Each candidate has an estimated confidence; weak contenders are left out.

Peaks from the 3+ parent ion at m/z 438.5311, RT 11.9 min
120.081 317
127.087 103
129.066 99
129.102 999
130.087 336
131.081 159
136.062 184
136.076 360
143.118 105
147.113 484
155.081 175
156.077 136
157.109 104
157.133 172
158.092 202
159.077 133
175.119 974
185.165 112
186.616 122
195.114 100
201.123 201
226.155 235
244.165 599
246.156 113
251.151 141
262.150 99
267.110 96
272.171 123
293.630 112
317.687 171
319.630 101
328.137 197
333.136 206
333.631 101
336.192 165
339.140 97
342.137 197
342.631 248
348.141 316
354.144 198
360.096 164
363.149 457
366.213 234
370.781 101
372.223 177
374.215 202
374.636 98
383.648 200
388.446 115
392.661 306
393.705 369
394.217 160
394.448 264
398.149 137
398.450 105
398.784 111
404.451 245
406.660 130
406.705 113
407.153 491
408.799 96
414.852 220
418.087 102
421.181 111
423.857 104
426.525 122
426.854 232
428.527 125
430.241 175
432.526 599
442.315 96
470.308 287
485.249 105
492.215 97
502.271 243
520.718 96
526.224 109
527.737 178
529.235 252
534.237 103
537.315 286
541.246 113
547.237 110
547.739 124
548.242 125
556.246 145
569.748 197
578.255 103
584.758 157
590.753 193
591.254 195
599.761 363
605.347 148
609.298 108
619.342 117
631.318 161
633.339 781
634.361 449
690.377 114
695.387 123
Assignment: ASTALSNEQQAR with a calcium ion in place of two protons (+37.947 Da); the site is not settled
ID confidence: good
Protein match: Nucleoprotein TPR (TPR, P12270)
Position in protein: 1054-1065
Taxon: Homo sapiens
Precursor neutral mass: 1312.571 Da
Identified fragments: 131.081 a2+; 157.109 y1-H2O+; 158.092 y1-NH3+; 159.077 b2+; 175.119 y1+; 246.156 y2+; 374.215 y3+; 383.648 y6-NH3++; 414.852 y11+++; 432.526 prec-H2O+++; 485.249 y4-NH3+; 492.215 y8++; 502.271 y4+; 527.737 y9++; 569.748 y10-NH3++; 578.255 y10++

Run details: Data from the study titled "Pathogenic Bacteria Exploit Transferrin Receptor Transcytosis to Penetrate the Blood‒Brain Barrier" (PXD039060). The sample analysed here came from Homo sapiens. The proteins were cleaved with trypsin. Note that the data were acquired on Q Exactive HF with HCD fragmentation.